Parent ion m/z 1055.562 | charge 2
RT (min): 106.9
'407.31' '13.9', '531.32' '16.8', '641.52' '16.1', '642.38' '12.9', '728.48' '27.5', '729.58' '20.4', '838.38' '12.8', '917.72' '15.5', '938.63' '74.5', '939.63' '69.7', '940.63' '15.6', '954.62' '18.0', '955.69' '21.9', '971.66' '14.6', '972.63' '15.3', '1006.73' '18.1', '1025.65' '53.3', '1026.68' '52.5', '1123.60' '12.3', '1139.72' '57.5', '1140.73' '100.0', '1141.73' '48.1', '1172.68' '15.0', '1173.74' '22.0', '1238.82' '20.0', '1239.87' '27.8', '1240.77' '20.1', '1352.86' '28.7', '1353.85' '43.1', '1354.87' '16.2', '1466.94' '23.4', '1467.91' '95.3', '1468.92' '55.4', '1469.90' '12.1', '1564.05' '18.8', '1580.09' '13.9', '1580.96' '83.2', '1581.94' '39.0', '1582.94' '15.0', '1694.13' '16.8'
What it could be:
1. MQSAILNNVNSPLSSFFLK [90%]
Modified residues: none; Molecular formula: C95H152N24O28S; Matched intensity: 31%; Bond coverage: 10 of 18; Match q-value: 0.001; Protein: DNA polymerase III, beta chain (dnaN, Q602E8); Protein positions: 17-35; Observed mass: 2109.109 Da; Order taken from the database: M1-I5, P12-L13, S15-F16, F17-K19
Annotated peaks:
407.31	y3
531.32	b5
641.52	y5
728.48	y6
938.63	y8
954.62	b9-NH3
971.66	b9
1025.65	y9
1139.72	y10
1172.68	b11
1238.82	y11
1352.86	y12
1466.94	y13
1580.09	y14

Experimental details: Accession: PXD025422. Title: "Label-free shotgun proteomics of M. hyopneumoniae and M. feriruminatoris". Organisms in this study: Mesomycoplasma hyopneumoniae 232 and Mycoplasma feriruminatoris. Recorded for this sample: strain: 232; material: cells; medium: Hayflick medium without glucose with 0.5% sodium pyruvate; time: 48 h growth. Proteolytic enzyme: trypsin. The instrument in this experiment was LTQ Orbitrap Velos; ions were fragmented by CID. Fragment m/z values are accurate only to about 0.5.